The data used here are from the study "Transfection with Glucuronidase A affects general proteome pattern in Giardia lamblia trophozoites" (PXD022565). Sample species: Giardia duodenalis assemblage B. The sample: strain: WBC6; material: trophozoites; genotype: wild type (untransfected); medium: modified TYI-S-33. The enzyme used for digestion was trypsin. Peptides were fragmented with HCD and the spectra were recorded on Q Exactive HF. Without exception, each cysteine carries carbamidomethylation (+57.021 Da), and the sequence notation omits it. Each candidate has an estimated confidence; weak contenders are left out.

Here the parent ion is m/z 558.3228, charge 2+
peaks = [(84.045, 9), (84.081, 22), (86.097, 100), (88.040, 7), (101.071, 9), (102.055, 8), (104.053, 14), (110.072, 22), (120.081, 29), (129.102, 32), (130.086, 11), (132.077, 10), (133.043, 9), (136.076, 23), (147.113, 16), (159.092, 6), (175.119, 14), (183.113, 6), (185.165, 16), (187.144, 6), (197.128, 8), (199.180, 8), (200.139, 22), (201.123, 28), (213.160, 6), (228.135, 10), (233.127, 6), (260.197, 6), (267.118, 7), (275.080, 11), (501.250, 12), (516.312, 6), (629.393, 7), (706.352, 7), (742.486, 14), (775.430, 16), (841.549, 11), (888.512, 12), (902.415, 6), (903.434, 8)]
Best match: NLLSSAELIR
How sure: probable, 90%
Molecular formula: C48H86N14O16; Calculated monoisotopic mass: 1114.6346 Da; Precursor mass error: -3.2 ppm; Explained intensity: 33%; Backbone bonds with an ion: 3 of 9; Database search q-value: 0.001; Precursor neutral mass: 1114.631 Da; Order not shown by the fragments: N1-L2, S4-I9
Peaks accounted for:
mz,ion
175.119,y1
775.430,y7
888.512,y8
228.135,b2
200.139,a2
84.045,imm E-H2O
86.097,imm L/I
102.055,imm E